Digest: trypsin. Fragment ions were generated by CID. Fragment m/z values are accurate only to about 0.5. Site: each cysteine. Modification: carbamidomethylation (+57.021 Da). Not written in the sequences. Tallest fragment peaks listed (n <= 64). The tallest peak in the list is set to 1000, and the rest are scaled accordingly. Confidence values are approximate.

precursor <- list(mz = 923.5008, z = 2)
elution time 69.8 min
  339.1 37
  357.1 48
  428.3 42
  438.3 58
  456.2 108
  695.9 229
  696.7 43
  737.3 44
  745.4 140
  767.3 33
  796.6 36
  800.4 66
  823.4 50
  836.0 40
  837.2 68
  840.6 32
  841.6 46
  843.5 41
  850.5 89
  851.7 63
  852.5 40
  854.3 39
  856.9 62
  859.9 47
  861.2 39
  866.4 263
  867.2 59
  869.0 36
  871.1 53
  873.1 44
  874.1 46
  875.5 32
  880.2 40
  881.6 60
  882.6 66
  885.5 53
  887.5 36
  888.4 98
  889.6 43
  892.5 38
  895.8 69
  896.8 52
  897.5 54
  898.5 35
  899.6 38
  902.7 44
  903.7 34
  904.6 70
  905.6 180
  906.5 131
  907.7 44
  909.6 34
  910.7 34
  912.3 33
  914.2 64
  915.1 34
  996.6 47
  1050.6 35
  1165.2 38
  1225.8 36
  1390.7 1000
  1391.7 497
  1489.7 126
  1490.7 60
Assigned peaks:
737.3  y6
850.5  y7
1050.6  y9
1390.7  y12
695.9  y12(2+)
1489.7  y13
745.4  y13(2+)
823.4  y15(2+)
357.1  b4
456.2  b5
897.5  b9
996.6  b10
339.1  b4-H2O
438.3  b5-H2O
428.3  a5
898.5  b9 13C
1391.7  y12 13C
1490.7  y13 13C
Candidate: SLGVVPQDTVLFNDTIK (0.99)
Formula: C83H136N20O27
Matched intensity: 51%
Cleavages seen: 7 of 16
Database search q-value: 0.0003
Observed mass: 1844.987 Da
Order not shown by the fragments: S1-L2, G3-V4, P6-D8, F12-K17